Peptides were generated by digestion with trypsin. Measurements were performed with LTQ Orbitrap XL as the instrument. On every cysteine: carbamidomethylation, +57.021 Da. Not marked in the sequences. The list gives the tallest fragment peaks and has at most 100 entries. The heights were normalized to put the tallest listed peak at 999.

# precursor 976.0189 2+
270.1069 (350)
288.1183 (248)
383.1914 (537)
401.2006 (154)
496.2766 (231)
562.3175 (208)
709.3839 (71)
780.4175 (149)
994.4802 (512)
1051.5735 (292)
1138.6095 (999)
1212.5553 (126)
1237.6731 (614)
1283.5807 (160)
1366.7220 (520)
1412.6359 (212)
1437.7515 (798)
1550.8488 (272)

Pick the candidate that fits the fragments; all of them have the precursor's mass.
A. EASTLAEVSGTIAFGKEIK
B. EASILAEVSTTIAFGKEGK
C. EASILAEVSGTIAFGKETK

The answer is C. Matched b and y ions: 1 for A, 8 for B and 11 for C.

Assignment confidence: confident, 99%
Labelled peaks: b3-H2O = 270.11, b3 = 288.12, b4-H2O = 383.19, b4 = 401.20, b5-H2O = 496.28, y5 = 562.32, y6 = 709.38, y7 = 780.42, y10 = 1051.57, y11 = 1138.61, y12 = 1237.67, y13 = 1366.72, y14 = 1437.75, y15 = 1550.85